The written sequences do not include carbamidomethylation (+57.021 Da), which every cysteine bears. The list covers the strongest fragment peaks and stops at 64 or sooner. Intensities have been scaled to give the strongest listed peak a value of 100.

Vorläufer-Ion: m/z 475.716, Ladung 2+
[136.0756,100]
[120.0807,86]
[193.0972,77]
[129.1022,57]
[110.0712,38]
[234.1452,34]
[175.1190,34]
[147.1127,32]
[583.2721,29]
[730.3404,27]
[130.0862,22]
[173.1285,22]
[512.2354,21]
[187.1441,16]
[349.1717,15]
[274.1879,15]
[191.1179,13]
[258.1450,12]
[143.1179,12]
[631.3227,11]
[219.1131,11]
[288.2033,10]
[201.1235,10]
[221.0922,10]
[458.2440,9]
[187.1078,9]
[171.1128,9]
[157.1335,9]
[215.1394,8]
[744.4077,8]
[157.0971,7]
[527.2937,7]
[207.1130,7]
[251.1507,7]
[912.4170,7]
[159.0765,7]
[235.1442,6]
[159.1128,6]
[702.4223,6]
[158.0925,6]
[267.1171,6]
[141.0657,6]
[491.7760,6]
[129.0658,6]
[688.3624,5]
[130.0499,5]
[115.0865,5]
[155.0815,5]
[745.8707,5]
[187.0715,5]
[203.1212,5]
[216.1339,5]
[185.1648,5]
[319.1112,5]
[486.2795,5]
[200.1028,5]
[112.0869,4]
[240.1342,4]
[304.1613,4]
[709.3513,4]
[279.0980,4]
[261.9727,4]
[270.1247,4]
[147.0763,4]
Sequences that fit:
- GYFAYDSK 0.99
PTMs: none
Elemental formula: C45H59N9O14
Calculated monoisotopic mass: 949.4181 Da
Matched intensity: 57%
Cleavages seen: 6 of 7
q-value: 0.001
Precursor neutral mass: 949.417 Da
Residues the ladder does not order: G1-Y2
Peaks accounted for: 120.0807 [F immonium], 129.1022 [y1-H2O], 130.0862 [y1-NH3], 136.0756 [Y immonium], 147.1127 [y1], 191.1179 [internal FA-CO], 193.0972 [a2], 216.1339 [y2-H2O], 219.1131 [internal FA], 221.0922 [b2], 234.1452 [y2], 279.0980 [internal YD], 349.1717 [y3], 512.2354 [y4], 583.2721 [y5], 730.3404 [y6]

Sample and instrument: For digestion, trypsin was used. Setup: Orbitrap Exploris 480, HCD.